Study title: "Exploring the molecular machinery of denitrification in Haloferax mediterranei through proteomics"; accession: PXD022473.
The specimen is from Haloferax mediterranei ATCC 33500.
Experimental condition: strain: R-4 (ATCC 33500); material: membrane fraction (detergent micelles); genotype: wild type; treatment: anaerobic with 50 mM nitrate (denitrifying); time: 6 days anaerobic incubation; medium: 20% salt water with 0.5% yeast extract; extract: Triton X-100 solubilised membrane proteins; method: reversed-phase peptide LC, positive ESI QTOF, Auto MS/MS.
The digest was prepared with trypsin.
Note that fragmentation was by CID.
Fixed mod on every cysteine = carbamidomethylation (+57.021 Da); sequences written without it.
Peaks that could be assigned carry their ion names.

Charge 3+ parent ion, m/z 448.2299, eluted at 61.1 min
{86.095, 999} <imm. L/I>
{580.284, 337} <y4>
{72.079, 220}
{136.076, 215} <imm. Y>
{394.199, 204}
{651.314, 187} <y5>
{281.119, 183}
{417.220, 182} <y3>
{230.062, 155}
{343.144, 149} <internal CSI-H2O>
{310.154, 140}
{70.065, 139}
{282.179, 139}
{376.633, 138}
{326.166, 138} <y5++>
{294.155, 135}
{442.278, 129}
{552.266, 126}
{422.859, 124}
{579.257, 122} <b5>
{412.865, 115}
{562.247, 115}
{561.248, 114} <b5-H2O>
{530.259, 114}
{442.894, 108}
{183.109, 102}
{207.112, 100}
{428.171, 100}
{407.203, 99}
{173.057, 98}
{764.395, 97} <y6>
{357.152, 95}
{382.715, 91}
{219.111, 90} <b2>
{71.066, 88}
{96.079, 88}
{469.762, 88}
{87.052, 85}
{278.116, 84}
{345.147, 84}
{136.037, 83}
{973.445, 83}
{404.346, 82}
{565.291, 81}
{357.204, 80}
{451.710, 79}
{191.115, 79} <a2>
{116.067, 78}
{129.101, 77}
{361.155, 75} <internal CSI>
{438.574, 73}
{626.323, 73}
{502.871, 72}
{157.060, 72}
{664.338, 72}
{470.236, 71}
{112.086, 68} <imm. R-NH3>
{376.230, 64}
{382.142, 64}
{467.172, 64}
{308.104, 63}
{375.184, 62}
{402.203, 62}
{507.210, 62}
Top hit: AFCSILAYNQR [90%]
Modified residues: only the fixed ones; Elemental formula: C59H91N17O17S; Precursor mass error: +13.3 ppm; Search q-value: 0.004; Neutral mass: 1341.668 Da; Order not shown by the fragments: A1-F2, C3-I5, N9-R11